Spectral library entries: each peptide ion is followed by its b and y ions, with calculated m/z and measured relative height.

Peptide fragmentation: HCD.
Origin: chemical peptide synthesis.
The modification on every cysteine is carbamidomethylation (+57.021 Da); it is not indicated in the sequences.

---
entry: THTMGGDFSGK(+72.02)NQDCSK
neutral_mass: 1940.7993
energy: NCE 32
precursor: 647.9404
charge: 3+
ions:
  147.113: 74  # y1
  234.145: 73  # y2
  239.114: 96  # b2
  340.162: 48  # b3
  471.202: 18  # b4
  496.201: 17  # b10++
  504.724: 5  # y8++
  509.202: 8  # y4
  548.240: 6  # y9++
  596.259: 9  # b11++
  637.261: 5  # y5
  653.280: 10  # b12++
  700.272: 100  # b7
  717.309: 5  # b13++
  847.340: 24  # b8
  934.372: 34  # b9
  991.394: 41  # b10
  1008.441: 26  # y8
  1191.510: 22  # b11
  1548.638: 2  # b14

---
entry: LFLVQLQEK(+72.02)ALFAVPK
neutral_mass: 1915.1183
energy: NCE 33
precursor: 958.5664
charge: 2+
ions:
  147.113: 13  # y1
  244.166: 68  # y2
  261.160: 100  # b2
  343.234: 9  # y3
  374.244: 49  # b3
  414.271: 8  # y4
  473.312: 7  # b4
  561.340: 10  # y5
  601.371: 6  # b5
  674.424: 6  # y6
  714.455: 3  # b6
  745.461: 8  # y7
  945.577: 7  # y8
  971.556: 2  # b8
  1074.619: 9  # y9
  1171.672: 1  # b9
  1202.678: 13  # y10
  1242.709: 4  # b10
  1315.762: 14  # y11
  1355.793: 2  # b11
  1443.821: 7  # y12
  1542.889: 4  # y13

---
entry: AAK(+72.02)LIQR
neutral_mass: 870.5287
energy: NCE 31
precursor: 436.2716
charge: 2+
ions:
  143.081: 50  # b2
  175.119: 58  # y1
  303.178: 44  # y2
  343.198: 67  # b3
  365.235: 11  # y5++
  400.753: 3  # y6++
  416.262: 73  # y3
  456.282: 9  # b4
  529.346: 100  # y4
  569.366: 3  # b5
  697.424: 1  # b6
  729.462: 25  # y5
  800.499: 4  # y6

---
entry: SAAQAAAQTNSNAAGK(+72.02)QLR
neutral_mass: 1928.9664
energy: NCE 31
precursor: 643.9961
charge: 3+
ions:
  159.076: 56  # b2
  175.119: 58  # y1
  208.634: 1  # y3++
  230.114: 15  # b3
  288.203: 17  # y2
  337.203: 7  # y5++
  358.172: 29  # b4
  372.722: 2  # y6++
  408.240: 6  # y7++
  416.262: 20  # y3
  429.209: 11  # b5
  500.246: 27  # b6
  571.283: 6  # b7
  616.378: 16  # y4
  673.399: 100  # y5
  699.342: 16  # b8
  744.436: 64  # y6
  815.473: 32  # y7
  929.516: 17  # y8
  1016.548: 12  # y9

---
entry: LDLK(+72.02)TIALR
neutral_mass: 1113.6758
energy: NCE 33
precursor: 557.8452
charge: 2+
ions:
  175.119: 30  # y1
  229.118: 24  # b2
  288.203: 14  # y2
  359.240: 18  # y3
  387.248: 7  # y6++
  443.790: 7  # y7++
  472.324: 22  # y4
  542.318: 2  # b4
  573.372: 100  # y5
  643.366: 2  # b5
  773.488: 63  # y6
  886.572: 39  # y7
  1001.599: 30  # y8

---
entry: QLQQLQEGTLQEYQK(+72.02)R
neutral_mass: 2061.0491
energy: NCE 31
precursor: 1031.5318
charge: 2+
ions:
  175.119: 75  # y1
  242.150: 48  # b2
  370.208: 86  # b3
  375.235: 20  # y2
  498.267: 50  # b4
  503.294: 50  # y3
  611.351: 34  # b5
  666.357: 65  # y4
  726.360: 6  # y11++
  739.410: 24  # b6
  795.400: 63  # y5
  868.452: 16  # b7
  910.961: 3  # y14++
  923.458: 85  # y6
  925.474: 6  # b8
  967.503: 4  # y15++
  1026.521: 10  # b9
  1036.542: 42  # y7
  1137.590: 22  # y8
  1139.605: 9  # b10
  1194.611: 100  # y9
  1323.654: 90  # y10
  1396.707: 3  # b12
  1451.713: 90  # y11
  1564.797: 25  # y12
  1692.855: 29  # y13
  1820.914: 4  # y14
  1887.945: 4  # b15

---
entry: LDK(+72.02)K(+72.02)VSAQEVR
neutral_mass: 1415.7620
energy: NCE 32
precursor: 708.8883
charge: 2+
ions:
  175.119: 28  # y1
  229.118: 10  # b2
  274.187: 16  # y2
  403.230: 13  # y3
  408.229: 1  # b6++
  429.234: 36  # b3
  494.775: 2  # y8++
  531.289: 8  # y4
  594.833: 21  # y9++
  602.326: 22  # y5
  629.350: 14  # b4
  652.346: 1  # y10++
  689.358: 100  # y6
  728.419: 5  # b5
  788.426: 90  # y7
  815.451: 2  # b6
  988.542: 42  # y8
  1014.547: 1  # b8
  1143.589: 1  # b9
  1188.658: 6  # y9
  1303.685: 3  # y10

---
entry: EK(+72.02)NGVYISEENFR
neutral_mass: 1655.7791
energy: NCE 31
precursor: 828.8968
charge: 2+
ions:
  175.119: 51  # y1
  322.187: 4  # y2
  330.166: 18  # b2
  382.185: 2  # b6++
  436.230: 18  # y3
  444.209: 11  # b3
  501.230: 12  # b4
  529.251: 1  # y8++
  565.273: 20  # y4
  600.299: 5  # b5
  607.296: 1  # y10++
  611.285: 1  # b10++
  668.307: 1  # b11++
  694.315: 14  # y5
  764.376: 5  # y12++
  781.348: 58  # y6
  894.432: 51  # y7
  963.478: 1  # b8
  1057.495: 100  # y8
  1156.563: 14  # y9
  1213.585: 29  # y10
  1221.563: 1  # b10
  1327.628: 44  # y11

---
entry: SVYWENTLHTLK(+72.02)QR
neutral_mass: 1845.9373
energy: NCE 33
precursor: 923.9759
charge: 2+
ions:
  175.119: 100  # y1
  187.108: 17  # b2
  350.171: 16  # b3
  656.354: 20  # y10++
  717.425: 22  # y5
  830.926: 26  # y12++
  854.484: 42  # y6
  1068.616: 22  # y8
  1182.659: 39  # y9
  1311.702: 48  # y10

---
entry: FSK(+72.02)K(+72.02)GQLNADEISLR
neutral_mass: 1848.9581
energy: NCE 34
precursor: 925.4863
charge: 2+
ions:
  175.119: 23  # y1
  235.108: 2  # b2
  288.203: 5  # y2
  375.235: 21  # y3
  435.224: 15  # b3
  488.319: 11  # y4
  617.362: 25  # y5
  635.340: 4  # b4
  692.361: 1  # b5
  708.378: 1  # y12++
  732.389: 10  # y6
  803.426: 15  # y7
  808.436: 1  # y13++
  820.420: 2  # b6
  917.469: 35  # y8
  933.504: 1  # b7
  1030.553: 36  # y9
  1047.547: 3  # b8
  1158.611: 12  # y10
  1215.633: 100  # y11
  1415.749: 38  # y12
  1615.865: 3  # y13

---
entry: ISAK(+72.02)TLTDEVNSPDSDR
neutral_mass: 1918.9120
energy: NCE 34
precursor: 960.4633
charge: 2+
ions:
  175.119: 42  # y1
  201.123: 15  # b2
  272.160: 18  # b3
  290.146: 4  # y2
  377.178: 41  # y3
  472.277: 8  # b4
  573.324: 8  # b5
  589.258: 45  # y5
  676.290: 28  # y6
  790.333: 51  # y7
  889.401: 38  # y8
  1018.444: 54  # y9
  1133.471: 52  # y10
  1234.518: 100  # y11
  1347.602: 58  # y12
  1448.650: 83  # y13
  1648.766: 7  # y14
  1719.803: 5  # y15

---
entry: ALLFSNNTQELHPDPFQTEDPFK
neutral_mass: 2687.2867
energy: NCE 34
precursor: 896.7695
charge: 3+
ions:
  147.113: 31  # y1
  185.128: 100  # b2
  294.181: 48  # y2
  298.213: 36  # b3
  391.234: 83  # y3
  445.281: 5  # b4
  506.261: 15  # y4
  736.351: 9  # y6
  864.410: 8  # y7
  1108.531: 50  # y9
  1122.514: 13  # y19++
  1252.590: 6  # y21++
  1320.611: 49  # y11
  1457.670: 14  # y12